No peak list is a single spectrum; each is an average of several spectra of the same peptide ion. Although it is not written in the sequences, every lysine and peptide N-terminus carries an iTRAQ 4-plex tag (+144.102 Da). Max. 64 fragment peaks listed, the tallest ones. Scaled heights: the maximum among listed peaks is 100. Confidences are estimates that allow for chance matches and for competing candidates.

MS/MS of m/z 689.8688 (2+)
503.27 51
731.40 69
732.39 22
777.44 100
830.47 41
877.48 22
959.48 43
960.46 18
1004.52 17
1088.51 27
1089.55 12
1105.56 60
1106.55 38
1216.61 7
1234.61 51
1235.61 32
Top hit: ETQVEVEEK - very high
Elemental formula: C53[13C]6H99N13[15N]2O22
Calculated mass: 1377.7231 Da
Interpreted peaks:
503.27 51 b3
731.40 69 b5
732.39 22 b5 M+1
777.44 100 y5
830.47 41 b6
877.48 22 n/a
959.48 43 b7
960.46 18 b7 M+1
1004.52 17 y7
1088.51 27 b8
1089.55 12 b8 M+1
1105.56 60 y8
1106.55 38 y8 M+1
1216.61 7 n/a
1234.61 51 n/a
1235.61 32 n/a

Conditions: The origin of the sample is Arabidopsis thaliana. Spectra were acquired by CID fragmentation. MS2 resolution: low (0.5 m/z tolerance).